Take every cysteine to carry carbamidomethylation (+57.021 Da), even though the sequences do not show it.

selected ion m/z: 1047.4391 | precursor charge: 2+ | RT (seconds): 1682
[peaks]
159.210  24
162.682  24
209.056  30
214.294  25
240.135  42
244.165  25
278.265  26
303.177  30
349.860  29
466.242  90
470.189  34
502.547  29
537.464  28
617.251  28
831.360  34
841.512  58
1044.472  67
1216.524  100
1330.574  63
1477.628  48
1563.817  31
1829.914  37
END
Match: EKDDEFNGDVNSYDYGAR
Match confidence: probable, 90%
Molecular formula: C88H124N24O36 | Monoisotopic mass: 2092.8610 Da | Matched intensity: 60% | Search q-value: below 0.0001 | Precursor neutral mass: 2092.864 Da | Residues the ladder does not order: E1-E5, G8-D9, V10-N11, S12-D14, G16-R18
Matched peaks: b2-H2O = 240.135 | y3 = 303.177 | y4 = 466.242 | b4-H2O = 470.189 | b5 = 617.251 | y7 = 831.360 | y9 = 1044.472 | y11 = 1216.524 | y12 = 1330.574 | y13 = 1477.628

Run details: This one is from Flavobacterium johnsoniae UW101. Enzymatic digestion was performed using trypsin. Source instrument: Orbitrap Fusion Lumos.